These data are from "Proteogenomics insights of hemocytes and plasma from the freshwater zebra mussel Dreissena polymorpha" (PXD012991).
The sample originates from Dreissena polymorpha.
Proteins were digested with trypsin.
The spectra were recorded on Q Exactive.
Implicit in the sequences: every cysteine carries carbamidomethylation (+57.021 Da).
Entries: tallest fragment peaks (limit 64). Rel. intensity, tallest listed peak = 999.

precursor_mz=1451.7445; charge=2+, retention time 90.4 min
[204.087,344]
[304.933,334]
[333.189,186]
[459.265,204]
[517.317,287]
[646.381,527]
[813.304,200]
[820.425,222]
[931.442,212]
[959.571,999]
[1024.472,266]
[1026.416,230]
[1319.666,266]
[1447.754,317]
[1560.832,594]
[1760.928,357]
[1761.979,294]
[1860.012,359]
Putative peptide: NM[+15.9949]DPLNENVVSLLQASSDPFVVAIWK (confidence 90%)
PTMs: oxidation on M2; Calculated mass: 2901.4582 Da; Precursor mass error: +5.6 ppm; Share of listed intensity explained: 61%; Bond coverage: 8 of 25; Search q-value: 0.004; Measured neutral mass: 2901.474 Da; Residues whose order the peaks leave open: N1-V9, S11-L12, A15-D18, P19-V22, A23-I24, W25-K26
Fragment annotation: 333.189 is y2, 517.317 is y4, 959.571 is y8, 1319.666 is y12, 1447.754 is y13, 1560.832 is y14, 1760.928 is y16, 1860.012 is y17, 813.304 is b7-NH3, 1026.416 is b9-NH3